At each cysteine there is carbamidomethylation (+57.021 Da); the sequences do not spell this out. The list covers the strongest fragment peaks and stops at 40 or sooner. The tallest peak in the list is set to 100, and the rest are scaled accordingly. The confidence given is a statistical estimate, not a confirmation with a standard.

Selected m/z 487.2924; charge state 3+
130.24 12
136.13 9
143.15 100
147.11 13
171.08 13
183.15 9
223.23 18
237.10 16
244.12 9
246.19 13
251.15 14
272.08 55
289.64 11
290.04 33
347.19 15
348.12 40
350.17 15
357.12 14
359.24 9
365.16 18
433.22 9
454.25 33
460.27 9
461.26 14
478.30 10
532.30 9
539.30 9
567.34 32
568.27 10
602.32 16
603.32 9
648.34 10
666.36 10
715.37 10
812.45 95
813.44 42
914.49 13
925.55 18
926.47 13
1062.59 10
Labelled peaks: 147.11 y1, 246.19 y2, 359.24 y3, 602.32 y5, 715.37 y6, 812.45 y7, 925.55 y8, 1062.59 y9, 532.30 y9++, 171.08 b2, 648.34 b6, 454.25 y8-H2O++, 143.15 a2, 813.44 y7 isotope, 926.47 y8 isotope
Ranked matches:
- GLQVHLPLNEIVK [0.99]
Modifications: none | Formula: C67H114N18O18 | Calculated monoisotopic mass: 1458.8558 Da | Backbone bonds with an ion: 9 of 12 | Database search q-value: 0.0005 | Measured neutral mass: 1458.855 Da | Order taken from the database: G1-L2, Q3-V4, N9-E10

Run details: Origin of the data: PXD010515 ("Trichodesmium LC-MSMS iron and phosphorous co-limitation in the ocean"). The sample was obtained from Trichodesmium erythraeum IMS101. Sample conditions: strain: IMS101. Proteins were subjected to digestion with trypsin. Mass spectrometer: Orbitrap Fusion. Expect fragment mass errors of up to 0.5 m/z.